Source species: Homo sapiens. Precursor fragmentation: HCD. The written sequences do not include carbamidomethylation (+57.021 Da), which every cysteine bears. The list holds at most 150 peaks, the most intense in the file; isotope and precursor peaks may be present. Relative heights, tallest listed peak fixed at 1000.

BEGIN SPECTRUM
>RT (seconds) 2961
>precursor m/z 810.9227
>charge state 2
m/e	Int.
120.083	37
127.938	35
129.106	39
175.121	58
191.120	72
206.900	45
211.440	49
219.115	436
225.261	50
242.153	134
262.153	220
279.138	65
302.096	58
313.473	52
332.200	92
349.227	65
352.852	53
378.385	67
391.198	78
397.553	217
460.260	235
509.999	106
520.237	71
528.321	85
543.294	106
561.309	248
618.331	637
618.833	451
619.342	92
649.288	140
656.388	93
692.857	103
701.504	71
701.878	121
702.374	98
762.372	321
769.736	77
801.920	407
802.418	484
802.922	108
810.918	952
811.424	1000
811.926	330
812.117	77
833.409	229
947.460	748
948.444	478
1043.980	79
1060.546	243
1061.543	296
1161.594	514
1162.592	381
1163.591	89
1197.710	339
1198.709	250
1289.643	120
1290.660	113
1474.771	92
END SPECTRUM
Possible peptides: {"FALQTINALEEESR": "confident"}
PTMs: none
Calculated monoisotopic mass: 1619.8155 Da
Error: +9.5 ppm
Bond coverage: 12 of 13
From protein: TIR domain-containing adapter molecule 2 (TICAM2, Q86XR7)
Position in protein: 187-200
Precursor neutral mass: 1619.831 Da
Ions assigned:
120.08: imm(F)
175.12: y1
191.12: a2
219.12: b2
242.15: int LQ
262.15: y2
332.20: b3
391.20: y3
460.26: b4
520.24: y4
543.29: b5-H2O
561.31: b5
649.29: y5
656.39: b6-H2O
692.86: y12-H2O++
701.88: y12++
702.37: y12++ isotope
762.37: y6
801.92: prec-H2O++
802.42: prec-NH3++
802.92: prec-NH3++ isotope
833.41: y7
947.46: y8
1060.55: y9
1061.54: y9 isotope
1161.59: y10
1162.59: y10 isotope
1163.59: y10 2nd isotope
1289.64: y11